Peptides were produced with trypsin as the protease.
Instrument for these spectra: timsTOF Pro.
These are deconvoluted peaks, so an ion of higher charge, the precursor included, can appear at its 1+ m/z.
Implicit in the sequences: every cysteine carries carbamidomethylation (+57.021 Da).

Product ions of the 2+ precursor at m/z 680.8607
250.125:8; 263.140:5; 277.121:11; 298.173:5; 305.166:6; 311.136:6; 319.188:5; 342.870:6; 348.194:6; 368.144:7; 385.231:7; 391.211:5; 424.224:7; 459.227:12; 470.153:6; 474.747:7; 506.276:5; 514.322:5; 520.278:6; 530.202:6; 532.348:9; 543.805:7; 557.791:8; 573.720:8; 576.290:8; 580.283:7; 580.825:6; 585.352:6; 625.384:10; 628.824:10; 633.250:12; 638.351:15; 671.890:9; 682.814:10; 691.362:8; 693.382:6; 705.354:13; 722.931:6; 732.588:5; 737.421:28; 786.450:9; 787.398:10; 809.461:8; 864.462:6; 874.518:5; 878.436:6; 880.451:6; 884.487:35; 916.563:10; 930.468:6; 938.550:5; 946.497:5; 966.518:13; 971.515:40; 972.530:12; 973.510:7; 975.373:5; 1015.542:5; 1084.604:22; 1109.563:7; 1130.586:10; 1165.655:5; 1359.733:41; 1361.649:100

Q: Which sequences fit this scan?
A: EFISFVK[hydroxyisobutyryl]NYK (0.90)

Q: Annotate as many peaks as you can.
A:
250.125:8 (?); 263.140:5 (?); 277.121:11 (b2+); 298.173:5 (?); 305.166:6 (?); 311.136:6 (?); 319.188:5 (?); 342.870:6 (?); 348.194:6 (internal-FIS); 368.144:7 (?); 385.231:7 (?); 391.211:5 (?); 424.224:7 (y3+); 459.227:12 (b4-H2O+); 470.153:6 (?); 474.747:7 (?); 506.276:5 (?); 514.322:5 (?); 520.278:6 (?); 530.202:6 (?); 532.348:9 (?); 543.805:7 (?); 557.791:8 (?); 573.720:8 (?); 576.290:8 (?); 580.283:7 (?); 580.825:6 (?); 585.352:6 (?); 625.384:10 (?); 628.824:10 (?); 633.250:12 (?); 638.351:15 (y4+); 671.890:9 (?); 682.814:10 (?); 691.362:8 (?); 693.382:6 (?); 705.354:13 (b6-H2O+); 722.931:6 (?); 732.588:5 (?); 737.421:28 (y5+); 786.450:9 (?); 787.398:10 (?); 809.461:8 (?); 864.462:6 (?); 874.518:5 (?); 878.436:6 (?); 880.451:6 (?); 884.487:35 (y6+); 916.563:10 (?); 930.468:6 (?); 938.550:5 (?); 946.497:5 (?); 966.518:13 (?); 971.515:40 (y7+); 972.530:12 (?); 973.510:7 (?); 975.373:5 (?); 1015.542:5 (?); 1084.604:22 (y8+); 1109.563:7 (?); 1130.586:10 (?); 1165.655:5 (?); 1359.733:41 (?); 1361.649:100 (?)